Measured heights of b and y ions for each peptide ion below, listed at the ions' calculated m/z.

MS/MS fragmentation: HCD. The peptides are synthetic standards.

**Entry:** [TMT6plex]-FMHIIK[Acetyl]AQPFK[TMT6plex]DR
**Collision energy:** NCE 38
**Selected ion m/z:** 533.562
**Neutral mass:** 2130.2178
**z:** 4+
m/z	abundance	Annotation
175.119	380	y1
290.146	20	y2
323.173	739	b3++
377.239	300	b1
379.715	210	b4++
397.740	10	y4++
436.257	20	b5++
446.266	330	y5++
458.608	20	y9+++
508.279	999	b2
510.295	140	y6++
521.309	140	b6++
541.989	20	y11+++
545.814	539	y7++
556.828	40	b7++
620.857	20	b8++
630.867	959	y8++
645.338	959	b3
687.409	889	y9++
743.951	190	y10++
758.422	120	b4
794.472	10	y4
812.480	20	y11++
871.506	50	b5
891.525	170	y5
1019.584	20	y6
1090.621	70	y7
1260.726	20	y8

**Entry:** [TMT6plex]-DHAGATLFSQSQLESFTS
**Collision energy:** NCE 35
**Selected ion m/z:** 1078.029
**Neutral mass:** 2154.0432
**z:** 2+
m/z	abundance	Annotation
207.098	140	y2
345.197	589	b1
354.166	100	y3
482.256	320	b2
553.293	300	b3
565.296	290	b9++
610.315	200	b4
629.325	490	b10++
672.841	250	b11++
681.352	999	b5
736.870	490	b12++
782.399	320	b6
793.412	290	b13++
857.934	220	b14++
895.484	759	b7
1042.552	789	b8
1129.584	260	b9
1257.642	270	b10
1472.733	140	b12

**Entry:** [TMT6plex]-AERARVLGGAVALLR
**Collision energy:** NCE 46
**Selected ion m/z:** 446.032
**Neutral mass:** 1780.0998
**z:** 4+
m/z	abundance	Annotation
175.119	999	y1
271.835	100	b5+++
288.203	240	y2
293.679	50	b3++
301.207	90	b1
304.857	20	b6+++
329.198	20	b4++
361.559	10	b8+++
380.566	70	b9+++
401.287	260	y3
404.245	60	b10+++
407.248	110	b5++
430.250	80	b2
435.282	30	y9++
456.782	20	b6++
472.324	659	y4
484.816	10	y10++
541.835	60	b8++
570.346	290	b9++
571.393	100	y5
586.351	20	b3
605.865	180	b10++
642.430	50	y6
655.399	70	b11++
657.388	20	b4
699.451	30	y7
756.473	50	y8
869.557	20	y9

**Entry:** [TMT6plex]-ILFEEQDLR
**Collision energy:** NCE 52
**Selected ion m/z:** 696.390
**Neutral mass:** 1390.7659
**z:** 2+
m/z	abundance	Annotation
175.119	869	y1
288.203	999	y2
343.254	470	b1
403.230	10	y3
456.338	250	b2
531.289	20	y4
603.407	80	b3
660.331	10	y5
732.449	60	b4

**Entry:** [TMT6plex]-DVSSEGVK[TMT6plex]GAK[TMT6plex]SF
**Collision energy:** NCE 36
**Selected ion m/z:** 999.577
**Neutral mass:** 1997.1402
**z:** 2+
m/z	abundance	Annotation
345.197	919	b1
444.266	440	b2
531.298	290	b3
610.376	240	y3
626.395	529	y8++
681.413	220	y4
694.893	150	b10++
734.432	210	y10++
738.435	460	y5
747.372	320	b5
777.948	180	y11++
804.394	290	b6
827.482	999	y12++
873.522	819	b11++
903.462	400	b7
917.038	340	b12++
1095.693	480	y6
1251.782	380	y8
1260.720	220	b8
1554.889	160	y11

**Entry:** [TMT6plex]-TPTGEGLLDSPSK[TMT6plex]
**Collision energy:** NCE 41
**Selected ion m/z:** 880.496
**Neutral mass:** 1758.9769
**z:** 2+
m/z	abundance	Annotation
331.218	829	b1
376.276	440	y1
428.271	10	b2
463.308	130	y2
529.318	90	b3
560.361	779	y3
586.340	80	b4
647.393	999	y4
715.382	160	b5
762.419	220	y5
772.404	260	b6
875.504	130	y6
885.488	140	b7
988.588	30	y7
998.572	40	b8
1045.609	70	y8
1113.599	140	b9
1174.652	10	y9
1200.631	30	b10
1231.673	30	y10
1332.721	20	y11
1429.774	50	y12

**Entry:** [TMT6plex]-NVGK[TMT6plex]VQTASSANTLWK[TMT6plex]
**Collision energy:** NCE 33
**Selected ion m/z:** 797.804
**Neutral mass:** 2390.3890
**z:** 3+
m/z	abundance	Annotation
281.681	20	y2++
344.213	440	b1
376.276	999	y1
429.284	270	b4++
443.282	210	b2
478.818	240	b5++
500.303	100	b3
542.848	450	b6++
562.355	949	y2
593.371	360	b7++
628.890	310	b8++
672.406	310	b9++
675.439	330	y3
715.922	280	b10++
718.391	20	y11++
751.441	180	b11++
776.487	180	y4
808.462	380	b12++
857.561	140	b4
858.986	190	b13++
890.530	170	y5
915.528	80	b14++
946.554	30	y13++
956.629	100	b5
961.567	100	y6
975.065	60	y14++
1008.568	40	b15++
1024.599	30	y15++
1048.599	110	y7
1084.688	80	b6
1135.631	150	y8
1185.736	50	b7
1206.668	100	y9
1307.716	80	y10
1343.805	40	b9
1430.837	20	b10
1435.774	80	y11
1534.843	40	y12
1615.917	30	b12

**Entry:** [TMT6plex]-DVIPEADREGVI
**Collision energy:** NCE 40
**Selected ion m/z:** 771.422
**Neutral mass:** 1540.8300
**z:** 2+
m/z	abundance	Annotation
231.170	10	y2
345.197	999	b1
444.266	759	b2
557.350	539	b3
573.336	519	y5
688.362	20	y6
759.400	110	y7
783.445	60	b5
854.482	20	b6
888.442	20	y8
969.509	60	b7
985.495	190	y9
1098.579	50	y10
1197.647	50	y11

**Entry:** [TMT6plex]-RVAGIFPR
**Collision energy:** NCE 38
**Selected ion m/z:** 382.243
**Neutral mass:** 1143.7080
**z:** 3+
m/z	abundance	Annotation
175.119	999	y1
193.639	581	b1++
210.124	139	y3++
272.172	790	y2
307.203	616	b4++
363.745	662	b5++
419.240	883	y3
437.279	337	b6++
532.324	314	y4
589.346	511	y5
613.398	314	b4
660.383	569	y6
726.482	418	b5
759.451	302	y7